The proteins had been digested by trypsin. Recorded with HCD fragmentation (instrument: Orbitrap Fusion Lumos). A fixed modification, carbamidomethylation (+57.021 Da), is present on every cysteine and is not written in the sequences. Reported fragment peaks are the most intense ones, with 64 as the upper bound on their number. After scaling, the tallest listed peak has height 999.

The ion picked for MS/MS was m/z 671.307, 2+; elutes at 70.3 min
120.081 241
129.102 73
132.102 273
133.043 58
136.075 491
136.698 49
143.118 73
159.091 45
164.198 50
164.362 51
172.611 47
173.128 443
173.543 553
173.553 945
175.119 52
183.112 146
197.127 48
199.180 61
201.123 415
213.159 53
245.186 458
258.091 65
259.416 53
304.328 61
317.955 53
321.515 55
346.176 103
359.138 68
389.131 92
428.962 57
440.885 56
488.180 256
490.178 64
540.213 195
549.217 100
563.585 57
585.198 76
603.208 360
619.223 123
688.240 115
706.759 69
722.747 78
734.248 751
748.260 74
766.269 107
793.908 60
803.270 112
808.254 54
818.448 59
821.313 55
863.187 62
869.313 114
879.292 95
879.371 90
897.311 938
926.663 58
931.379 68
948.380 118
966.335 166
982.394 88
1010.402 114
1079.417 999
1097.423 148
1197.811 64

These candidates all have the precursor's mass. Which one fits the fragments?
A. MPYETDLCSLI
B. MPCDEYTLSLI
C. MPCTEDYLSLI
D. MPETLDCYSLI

C = MPCTEDYLSLI. Matching b and y ions: 4 for A, 6 for B, 9 for C and 4 for D.

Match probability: 99%
Annotation:
| m/z | ion |
|---|---|
| 132.102 | y1 |
| 245.186 | y2 |
| 389.131 | b3 |
| 490.178 | b4 |
| 619.223 | b5 |
| 734.248 | b6 |
| 897.311 | b7 |
| 1010.402 | b8 |
| 1097.423 | b9 |
| 1079.417 | b9-H2O |
| 869.313 | a7 |
| 982.394 | a8 |
| 173.128 | LS-CO internal |
| 183.112 | LS-H2O internal |
| 201.123 | LS internal |
| 258.091 | PC internal |
| 359.138 | PCT internal |
| 488.180 | PCTE internal |
| 603.208 | PCTED internal |
| 766.269 | PCTEDY internal |
| 133.043 | imm C(cam) |
| 136.075 | imm Y |